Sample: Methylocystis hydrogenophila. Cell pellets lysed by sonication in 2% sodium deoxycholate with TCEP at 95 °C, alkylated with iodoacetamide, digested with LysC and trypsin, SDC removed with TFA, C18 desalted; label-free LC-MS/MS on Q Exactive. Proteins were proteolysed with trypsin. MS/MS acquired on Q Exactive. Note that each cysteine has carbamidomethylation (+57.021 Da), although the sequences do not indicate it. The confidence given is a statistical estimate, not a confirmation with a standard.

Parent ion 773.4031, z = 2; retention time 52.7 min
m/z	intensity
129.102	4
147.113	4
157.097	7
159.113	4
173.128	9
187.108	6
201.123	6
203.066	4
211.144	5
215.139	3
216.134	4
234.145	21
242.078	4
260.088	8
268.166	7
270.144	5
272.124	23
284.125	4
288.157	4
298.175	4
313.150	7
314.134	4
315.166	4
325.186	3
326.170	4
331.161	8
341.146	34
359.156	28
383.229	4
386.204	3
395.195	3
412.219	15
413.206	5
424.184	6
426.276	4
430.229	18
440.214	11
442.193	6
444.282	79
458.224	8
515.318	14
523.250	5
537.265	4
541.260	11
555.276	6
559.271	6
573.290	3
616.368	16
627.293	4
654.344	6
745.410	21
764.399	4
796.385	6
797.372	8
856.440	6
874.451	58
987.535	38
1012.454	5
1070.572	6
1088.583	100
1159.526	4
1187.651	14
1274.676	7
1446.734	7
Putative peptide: VGDSVTIEETAPISK - 0.99
Calculated mass: 1544.7934 Da
Share of listed intensity explained: 84%
Cleavages seen: 13 of 14
Observed mass: 1544.792 Da
Identified fragments:
m/z 129.102: a2
m/z 147.113: y1
m/z 157.097: b2
m/z 159.113: int(SV-CO)
m/z 173.128: int(VT-CO)
m/z 187.108: int(SV)
m/z 201.123: int(VT)
m/z 203.066: int(DS)
m/z 211.144: int(PI)
m/z 215.139: int(TI)
m/z 216.134: y2-H2O
m/z 234.145: y2
m/z 242.078: int(GDS-H2O)
m/z 260.088: int(GDS)
m/z 270.144: int(TAP)
m/z 272.124: b3
m/z 288.157: int(SVT)
m/z 298.175: int(PIS)
m/z 331.161: a4
m/z 341.146: b4-H2O
m/z 359.156: b4
m/z 383.229: int(TAPI)
m/z 430.229: a5
m/z 440.214: b5-H2O
m/z 444.282: y4
m/z 458.224: b5
m/z 515.318: y5
m/z 541.260: b6-H2O
m/z 559.271: b6
m/z 616.368: y6
m/z 654.344: b7-H2O
m/z 745.410: y7
m/z 764.399: precursor-H2O^2+
m/z 856.440: y8-H2O
m/z 874.451: y8
m/z 987.535: y9
m/z 1070.572: y10-H2O
m/z 1088.583: y10
m/z 1187.651: y11
m/z 1274.676: y12
m/z 1446.734: y14